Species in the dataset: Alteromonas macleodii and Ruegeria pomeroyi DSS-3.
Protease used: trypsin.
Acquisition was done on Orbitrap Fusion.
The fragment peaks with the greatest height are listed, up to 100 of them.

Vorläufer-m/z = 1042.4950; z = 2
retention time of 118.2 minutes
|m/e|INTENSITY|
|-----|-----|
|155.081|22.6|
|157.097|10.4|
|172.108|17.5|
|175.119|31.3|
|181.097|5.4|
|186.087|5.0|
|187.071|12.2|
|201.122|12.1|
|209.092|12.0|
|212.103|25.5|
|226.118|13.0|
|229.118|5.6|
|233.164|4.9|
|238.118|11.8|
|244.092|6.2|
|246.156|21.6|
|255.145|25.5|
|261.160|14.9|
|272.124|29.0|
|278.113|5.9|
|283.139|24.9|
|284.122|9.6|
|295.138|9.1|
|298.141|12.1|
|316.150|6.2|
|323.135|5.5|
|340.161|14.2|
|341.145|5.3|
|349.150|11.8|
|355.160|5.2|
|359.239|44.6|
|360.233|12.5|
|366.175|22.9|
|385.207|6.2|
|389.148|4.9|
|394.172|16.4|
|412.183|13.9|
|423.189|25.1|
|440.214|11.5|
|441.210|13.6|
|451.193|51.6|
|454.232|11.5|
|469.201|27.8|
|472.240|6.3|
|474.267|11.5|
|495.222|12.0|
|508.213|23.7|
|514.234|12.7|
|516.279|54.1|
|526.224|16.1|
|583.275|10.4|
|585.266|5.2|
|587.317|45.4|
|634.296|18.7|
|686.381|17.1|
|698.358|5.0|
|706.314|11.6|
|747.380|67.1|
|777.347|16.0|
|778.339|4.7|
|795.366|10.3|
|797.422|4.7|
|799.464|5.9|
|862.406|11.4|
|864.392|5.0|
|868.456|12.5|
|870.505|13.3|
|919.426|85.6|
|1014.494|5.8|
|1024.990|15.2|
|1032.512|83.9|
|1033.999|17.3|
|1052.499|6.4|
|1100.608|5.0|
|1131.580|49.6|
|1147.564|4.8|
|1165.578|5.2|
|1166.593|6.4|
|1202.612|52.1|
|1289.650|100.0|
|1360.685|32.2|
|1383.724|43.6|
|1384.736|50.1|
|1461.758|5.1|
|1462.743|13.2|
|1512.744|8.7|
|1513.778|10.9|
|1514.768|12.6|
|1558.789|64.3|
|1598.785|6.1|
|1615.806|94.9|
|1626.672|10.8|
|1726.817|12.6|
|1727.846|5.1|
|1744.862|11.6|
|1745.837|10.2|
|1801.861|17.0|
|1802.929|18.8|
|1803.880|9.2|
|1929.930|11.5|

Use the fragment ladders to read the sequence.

The neutral mass is 2082.975 Da for the 2+ precursor at m/z 1042.4950.

y series, read from the C-terminus, starting from water plus a proton (19.018):
y1 175.119: +156.101 = R
y2 246.156: +71.037 = A
y3 359.239: +113.083 = L/I
y4 474.267: +115.028 = D
y5 634.296: +160.029 = C(+57.02)
y6 747.380: +113.084 = L/I
y7 862.406: +115.026 = D
y8 919.426: +57.020 = G
y9 1032.512: +113.086 = L/I
y10 1131.580: +99.068 = V
y11 1202.612: +71.032 = A
y12 1289.650: +87.038 = S
y13 1360.685: +71.035 = A
y15 1558.789: +198.104 = a mass that would fit P + T
y16 1615.806: +57.017 = G
y17 1744.862: +129.056 = E
y 1929.930: +185.068 = a mass that would fit A + N, or G + Q
Between the last y ion and the whole peptide (MH+): 154.05 = an unresolved gap

b ladder as read from the N-terminus, with a proton (1.007) as the base:
b2 155.081: +154.074 = a mass that would fit G + P
b3 212.103: +57.022 = G
b4 283.139: +71.036 = A
b5 340.161: +57.022 = G
b6 469.201: +129.040 = E
b7 526.224: +57.023 = G
b 795.366: +269.142 = an unresolved gap
b 1052.499: +257.133 = a mass that would fit A + W, or E + K, or R + T
b 1165.578: +113.079 = L/I

So far the sequence reads [154.074 Da]GAGEG[198.104 Da]ASAVLGDLC(+57.02)DLAR, with masses in place of the unread parts. I and L are not distinguished.

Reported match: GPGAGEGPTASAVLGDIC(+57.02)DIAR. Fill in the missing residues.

The gap of 154.074 is GP, calculated 154.074.
The gap of 198.104 is PT, calculated 198.100.
Whole peptide: calculated 2083.000 Da, measured 2082.975.

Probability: 90%
Assigned peaks:
175.119: y1
246.156: y2
359.239: y3
474.267: y4
634.296: y5
747.380: y6
862.406: y7
919.426: y8
1032.512: y9
1131.580: y10
1202.612: y11
1289.650: y12
1360.685: y13
1558.789: y15
1615.806: y16
1744.862: y17
1801.861: y18
1929.930: y20
155.081: b2
212.103: b3
283.139: b4
340.161: b5
469.201: b6
526.224: b7
795.366: b10
1052.499: b13
1165.578: b14
1014.494: y9-H2O
1598.785: y16-NH3
451.193: b6-H2O
508.213: b7-H2O
706.314: b9-H2O
777.347: b10-H2O
1147.564: b14-H2O
255.145: a4
441.210: a6
1033.999: prec-NH3++
186.087: internal-GAG
187.071: internal-GE
201.122: internal-DI-CO
226.118: internal-PGA
229.118: internal-DI
244.092: internal-GEG
284.122: internal-EGP
341.145: internal-GEGP
385.207: internal-VLGD
389.148: internal-DIC(+57.02)
412.183: internal-PGAGE